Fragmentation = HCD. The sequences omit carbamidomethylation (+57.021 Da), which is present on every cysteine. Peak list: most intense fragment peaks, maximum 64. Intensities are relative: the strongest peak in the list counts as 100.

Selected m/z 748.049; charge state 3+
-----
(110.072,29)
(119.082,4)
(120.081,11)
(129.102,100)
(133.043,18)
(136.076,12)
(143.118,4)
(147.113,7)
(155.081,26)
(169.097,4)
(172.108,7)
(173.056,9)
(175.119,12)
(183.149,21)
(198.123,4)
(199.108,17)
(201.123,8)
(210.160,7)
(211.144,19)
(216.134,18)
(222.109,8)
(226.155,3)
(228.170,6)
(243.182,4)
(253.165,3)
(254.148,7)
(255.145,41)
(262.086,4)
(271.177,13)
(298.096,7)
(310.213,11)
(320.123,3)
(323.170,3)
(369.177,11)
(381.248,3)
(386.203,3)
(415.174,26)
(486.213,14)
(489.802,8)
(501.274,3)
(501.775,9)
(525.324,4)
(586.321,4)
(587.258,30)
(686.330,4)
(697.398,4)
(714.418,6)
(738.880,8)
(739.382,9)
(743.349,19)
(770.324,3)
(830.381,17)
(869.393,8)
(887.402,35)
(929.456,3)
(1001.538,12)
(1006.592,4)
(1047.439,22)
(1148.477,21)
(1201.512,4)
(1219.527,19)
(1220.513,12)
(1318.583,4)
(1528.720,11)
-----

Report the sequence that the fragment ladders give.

For the precursor at m/z 748.049 in charge state 3+, the neutral mass is 2241.125 Da.

y ladder as read from the C-terminus, with water plus a proton (19.018) as the base:
y2 255.145: +236.127 = possibly H + V
y3 415.174: +160.029 = C(+57.02)
y4 486.213: +71.039 = A
y5 587.258: +101.045 = T
y6 686.330: +99.072 = V
y7 743.349: +57.019 = G
y8 830.381: +87.032 = S
y9 887.402: +57.021 = G
y10 1047.439: +160.037 = C(+57.02)
y11 1148.477: +101.038 = T
y12 1219.527: +71.050 = A
y13 1318.583: +99.056 = V
y15 1528.720: +210.137 = possibly L/I + P
From the last y ion up to MH+: 713.41 = residues left unassigned

Stepping through the b ions from the N-terminus, beginning from a proton (1.007):
b1 172.108: +171.101 = K with the terminal +43.01
b2 271.177: +99.069 = V
b3 386.203: +115.026 = D
b5 586.321: +200.118 = possibly L/I + S, or T + V
b6 714.418: +128.097 = K

Sequence with mass gaps: (carb)-KVD(200.118 Da)K(210.137 Da)VATCGSGVTAC(236.127 Da).

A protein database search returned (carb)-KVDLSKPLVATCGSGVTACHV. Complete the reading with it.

Gap 200.118 -> LS (200.116)
Gap 210.137 -> PL (210.137)
Gap 236.127 -> HV (236.127)
The peptide's calculated mass is 2241.125 Da.

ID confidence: 99%
Matched peaks: 255.145 (y(2)), 415.174 (y(3)), 486.213 (y(4)), 587.258 (y(5)), 686.330 (y(6)), 743.349 (y(7)), 830.381 (y(8)), 887.402 (y(9)), 1047.439 (y(10)), 1148.477 (y(11)), 1219.527 (y(12)), 1318.583 (y(13)), 1528.720 (y(15)), 172.108 (b(1)), 271.177 (b(2)), 386.203 (b(3)), 586.321 (b(5)), 714.418 (b(6)), 869.393 (y(9)-H2O), 1201.512 (y(12)-H2O), 253.165 (b(2)-H2O), 254.148 (b(2)-NH3), 369.177 (b(3)-NH3), 1006.592 (b(9)-NH3), 243.182 (a(2)), 183.149 (internal PL-CO), 198.123 (internal SK-H2O), 201.123 (internal LS), 211.144 (internal PL), 216.134 (internal SK), 226.155 (internal KP), 262.086 (internal TC), 298.096 (internal CH), 310.213 (internal PLV), 381.248 (internal PLVA), 110.072 (immonium H), 133.043 (immonium C(cam))